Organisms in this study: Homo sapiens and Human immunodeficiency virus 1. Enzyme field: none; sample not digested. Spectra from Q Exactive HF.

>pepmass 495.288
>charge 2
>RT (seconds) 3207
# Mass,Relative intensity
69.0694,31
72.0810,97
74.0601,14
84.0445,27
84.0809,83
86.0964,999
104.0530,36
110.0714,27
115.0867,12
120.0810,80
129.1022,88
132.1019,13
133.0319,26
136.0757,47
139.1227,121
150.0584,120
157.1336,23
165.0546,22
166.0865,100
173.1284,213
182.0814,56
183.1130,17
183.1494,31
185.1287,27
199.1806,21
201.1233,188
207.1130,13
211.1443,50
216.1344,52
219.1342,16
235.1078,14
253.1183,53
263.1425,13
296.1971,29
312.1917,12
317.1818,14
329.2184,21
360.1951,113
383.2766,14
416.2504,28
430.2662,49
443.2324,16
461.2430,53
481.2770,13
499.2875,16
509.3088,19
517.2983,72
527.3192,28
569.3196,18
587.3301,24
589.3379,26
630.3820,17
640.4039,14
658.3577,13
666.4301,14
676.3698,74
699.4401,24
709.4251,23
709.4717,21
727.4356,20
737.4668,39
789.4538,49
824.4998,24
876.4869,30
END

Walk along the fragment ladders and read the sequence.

Precursor (2+) at m/z 495.288: neutral mass 988.561 Da.

y ladder (C-terminus first), start = water + proton (19.018):
y1 150.0584: +131.0406 = M
y2 263.1425: +113.0841 = L/I
y3 360.1951: +97.0526 = P
y4 461.2430: +101.0479 = T
y5 589.3379: +128.0949 = K
y6 676.3698: +87.0319 = S
y7 789.4538: +113.0840 = L/I
y8 876.4869: +87.0331 = S
Last y -> MH+ (whole peptide): 113.08 = L/I

Starting from a proton (1.007), the b series reads from the N-terminus:
b2 201.1233: +200.1160 = a gap, perhaps L/I + S, or T + V
b? 630.3820: +429.2587 = an open gap
b? 727.4356: +97.0536 = P
Last b -> MH+ - H2O (whole peptide): 244.12 = a gap, perhaps F + P, or L/I + M

This spectrum was matched to ISISKTPIM, which has a computed mass of 988.563 Da. These steps cannot tell L from I.

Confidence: 0.99
Fragment ions:
86.10 → immonium L/I
173.13 → a2
201.12 → b2
150.06 → y1
360.20 → y3
84.08 → immonium K-NH3
676.37 → y6
461.24 → y4
216.13 → internal SK
211.14 → internal PI
789.45 → y7
430.27 → internal ISKT
104.05 → immonium M
183.15 → internal PI-CO
876.49 → y8
296.20 → b3-H2O
416.25 → internal SISK
589.34 → y5
699.44 → a7
709.43 → b7-H2O
329.22 → internal ISK
727.44 → b7
183.11 → b2-H2O
630.38 → b6
443.23 → y4-H2O
74.06 → immonium T
317.18 → internal SKT
658.36 → y6-H2O
263.14 → y2
312.19 → internal TPI
Probably co-isolated: LIRPVSASF [z=2] - y1 166.09, y2 253.12, b3 383.28, b6 666.43, b7 737.47, b8 824.50